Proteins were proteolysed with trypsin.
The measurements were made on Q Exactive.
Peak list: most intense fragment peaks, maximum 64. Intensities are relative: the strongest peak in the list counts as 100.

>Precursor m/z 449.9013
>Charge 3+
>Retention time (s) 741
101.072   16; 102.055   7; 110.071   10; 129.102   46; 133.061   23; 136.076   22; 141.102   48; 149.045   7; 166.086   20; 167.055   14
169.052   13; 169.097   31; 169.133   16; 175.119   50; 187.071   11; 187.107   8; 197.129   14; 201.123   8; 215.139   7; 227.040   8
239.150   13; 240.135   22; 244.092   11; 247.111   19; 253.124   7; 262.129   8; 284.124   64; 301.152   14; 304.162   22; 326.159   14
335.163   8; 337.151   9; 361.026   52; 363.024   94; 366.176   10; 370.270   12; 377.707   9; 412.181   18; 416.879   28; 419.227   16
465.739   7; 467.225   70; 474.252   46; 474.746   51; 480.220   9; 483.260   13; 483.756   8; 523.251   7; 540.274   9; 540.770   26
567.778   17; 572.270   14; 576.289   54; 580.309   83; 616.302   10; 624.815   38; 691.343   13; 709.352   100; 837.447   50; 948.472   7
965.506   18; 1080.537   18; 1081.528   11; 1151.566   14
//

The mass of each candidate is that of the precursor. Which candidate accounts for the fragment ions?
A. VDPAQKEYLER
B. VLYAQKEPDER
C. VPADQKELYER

Option C: VPADQKELYER. Count of matched b and y ions: 9 for A, 3 for B and 15 for C.

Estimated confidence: 99%
Assignments: 101.072 = imm Q, 102.055 = imm E, 136.076 = imm Y, 141.102 = int. PA-CO, 169.097 = int. PA, 169.133 = a2, 175.119 = y1, 187.071 = int. AD, 197.129 = b2, 244.092 = int. DQ, 284.124 = int. PAD, 304.162 = y2, 412.181 = int. PADQ, 416.879 = y10³⁺, 419.227 = y6²⁺, 467.225 = y3, 474.252 = y7-H2O²⁺, 474.746 = y7-NH3²⁺, 483.260 = y7²⁺, 540.274 = int. PADQK, 540.770 = y8²⁺, 567.778 = y9-NH3²⁺, 576.289 = y9²⁺, 580.309 = y4, 616.302 = y10-NH3²⁺, 624.815 = y10²⁺, 691.343 = y5-H2O, 709.352 = y5, 837.447 = y6, 948.472 = y7-NH3, 965.506 = y7, 1080.537 = y8, 1151.566 = y9